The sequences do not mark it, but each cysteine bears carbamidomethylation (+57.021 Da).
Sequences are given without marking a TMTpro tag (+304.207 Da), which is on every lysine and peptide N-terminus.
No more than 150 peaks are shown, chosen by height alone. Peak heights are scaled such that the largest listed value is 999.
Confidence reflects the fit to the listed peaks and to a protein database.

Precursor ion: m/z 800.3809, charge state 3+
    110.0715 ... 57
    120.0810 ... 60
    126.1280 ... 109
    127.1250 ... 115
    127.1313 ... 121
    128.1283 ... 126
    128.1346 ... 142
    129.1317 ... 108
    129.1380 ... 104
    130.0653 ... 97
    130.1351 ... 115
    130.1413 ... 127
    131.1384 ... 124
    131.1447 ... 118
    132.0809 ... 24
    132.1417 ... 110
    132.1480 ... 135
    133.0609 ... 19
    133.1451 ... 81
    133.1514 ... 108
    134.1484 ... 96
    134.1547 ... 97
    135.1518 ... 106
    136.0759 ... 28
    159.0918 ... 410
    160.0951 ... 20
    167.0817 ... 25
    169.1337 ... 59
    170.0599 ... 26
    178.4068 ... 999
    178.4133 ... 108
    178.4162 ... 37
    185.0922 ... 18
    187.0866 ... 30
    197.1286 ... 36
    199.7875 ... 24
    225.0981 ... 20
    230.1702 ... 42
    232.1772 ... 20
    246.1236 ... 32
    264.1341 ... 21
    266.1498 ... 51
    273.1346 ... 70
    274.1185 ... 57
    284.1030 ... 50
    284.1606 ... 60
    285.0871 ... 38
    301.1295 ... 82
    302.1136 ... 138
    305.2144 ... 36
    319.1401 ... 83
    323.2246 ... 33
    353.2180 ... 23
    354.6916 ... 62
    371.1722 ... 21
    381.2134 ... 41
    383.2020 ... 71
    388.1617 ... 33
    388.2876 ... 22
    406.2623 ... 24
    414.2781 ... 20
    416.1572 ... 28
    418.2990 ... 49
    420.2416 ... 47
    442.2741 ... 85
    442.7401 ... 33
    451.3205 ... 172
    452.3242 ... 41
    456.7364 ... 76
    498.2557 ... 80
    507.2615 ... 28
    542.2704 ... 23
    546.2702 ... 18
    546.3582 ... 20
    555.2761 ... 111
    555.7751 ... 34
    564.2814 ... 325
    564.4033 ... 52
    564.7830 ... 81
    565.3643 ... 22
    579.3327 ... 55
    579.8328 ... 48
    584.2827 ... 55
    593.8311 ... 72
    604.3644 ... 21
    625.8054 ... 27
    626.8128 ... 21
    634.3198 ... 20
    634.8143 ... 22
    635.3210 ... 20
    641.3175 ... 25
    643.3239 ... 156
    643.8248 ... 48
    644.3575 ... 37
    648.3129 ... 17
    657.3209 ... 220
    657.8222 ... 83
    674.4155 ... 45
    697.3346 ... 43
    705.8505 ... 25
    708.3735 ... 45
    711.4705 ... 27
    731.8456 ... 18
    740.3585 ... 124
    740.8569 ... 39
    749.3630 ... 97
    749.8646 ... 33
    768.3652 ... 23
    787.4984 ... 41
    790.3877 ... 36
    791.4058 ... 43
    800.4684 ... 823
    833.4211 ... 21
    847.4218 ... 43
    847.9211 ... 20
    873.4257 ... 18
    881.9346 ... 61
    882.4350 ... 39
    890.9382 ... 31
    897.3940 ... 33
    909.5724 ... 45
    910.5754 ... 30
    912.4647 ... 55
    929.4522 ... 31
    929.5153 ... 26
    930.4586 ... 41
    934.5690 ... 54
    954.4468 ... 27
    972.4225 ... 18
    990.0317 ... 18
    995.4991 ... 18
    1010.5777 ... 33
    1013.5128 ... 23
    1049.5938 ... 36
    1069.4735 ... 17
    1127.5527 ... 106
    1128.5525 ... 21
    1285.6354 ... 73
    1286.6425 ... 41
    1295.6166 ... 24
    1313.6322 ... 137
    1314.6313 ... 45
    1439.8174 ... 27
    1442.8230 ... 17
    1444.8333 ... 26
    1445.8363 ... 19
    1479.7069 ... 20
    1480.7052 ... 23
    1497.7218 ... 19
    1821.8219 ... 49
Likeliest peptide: HHEGFTNWPSPVSWNWN
Confidence: very strong, 99%
Modified residues: only the fixed ones | Elemental formula: C106[13C]7H148N28[15N]2O29 | Monoisotopic mass: 2398.1204 Da | Error: +0.2 ppm | Cleavages seen: 13 of 16 | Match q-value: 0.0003 | Species: Homo sapiens | Neutral mass: 2398.121 Da | Cleavage: one end was not made by the enzyme | Order not shown by the fragments: P11-V12, W14-N15, W16-N17
Explained peaks:
imm(W): 159.0918
b7 2+: 564.2814
b8 2+: 657.3209
reporter: 128.1346
y2-NH3: 302.1136
b8: 1313.6322
reporter: 132.1480
reporter: 130.1413
reporter: 128.1283
b10-H2O 2+: 740.3585
reporter: 131.1384
reporter: 127.1313
reporter: 131.1447
reporter: 130.1351
reporter: 127.1250
b7-H2O 2+: 555.2761
reporter: 132.1417
reporter: 126.1280
reporter: 129.1317
reporter: 133.1514
b7: 1127.5527
reporter: 135.1518
reporter: 129.1380
b10 2+: 749.3630
reporter: 134.1547
reporter: 134.1484
b1: 442.2741
b8 2+ isotope: 657.8222
y2: 319.1401
y2-H2O: 301.1295
b7 2+ isotope: 564.7830
reporter: 133.1451
b6-H2O 2+: 498.2557
b5 2+: 456.7364
a8: 1285.6354
b4 2+: 383.2020
b3 2+: 354.6916
b13-H2O 2+: 881.9346
imm(F): 120.0810
int SPV: 284.1606
int PV-CO: 169.1337
imm(H): 110.0715
int SW: 274.1185
int PVSWN: 584.2827
b5: 912.4647
b2: 579.3327
int SPV-H2O: 266.1498
b8 isotope: 1314.6313
b3: 708.3735
b9-NH3 2+: 697.3346
b12 2+: 847.4218
int PSPV: 381.2134
a8 isotope: 1286.6425
b10-H2O 2+ isotope: 740.8569
b13-H2O 2+ isotope: 882.4350
int PV: 197.1286
intact tag: 305.2144
b7-H2O 2+ isotope: 555.7751
int SWN: 388.1617
b10 2+ isotope: 749.8646
int SW-CO: 246.1236
b13 2+: 890.9382
y3-NH3: 416.1572
b6 2+: 507.2615
b9 2+: 705.8505
int PS-H2O: 167.0817
b8-H2O: 1295.6166
b10-NH3: 1480.7052
b6: 1013.5128
b7 isotope: 1128.5525
int WPS: 371.1722
b10-H2O: 1479.7069
imm(W) isotope: 160.0951
a1: 414.2781
b12 2+ isotope: 847.9211
b10: 1497.7218
int PS: 185.0922
b6-H2O: 995.4991
y8-NH3: 972.4225
b8-H2O 2+: 648.3129
y9-NH3: 1069.4735

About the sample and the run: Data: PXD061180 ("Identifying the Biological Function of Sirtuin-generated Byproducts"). The analysed material came from Homo sapiens. The sample: strain: HCT116; material: cell lysate; extract: soluble fraction after 48-58 °C heat gradient; multiplexed treatments: water control, O-acetyl-ADP-ribose, ADP-ribose, nicotinamide, NAD, AMP (1 mM each). Proteins were digested with trypsin. Setup: Orbitrap Fusion Lumos, HCD.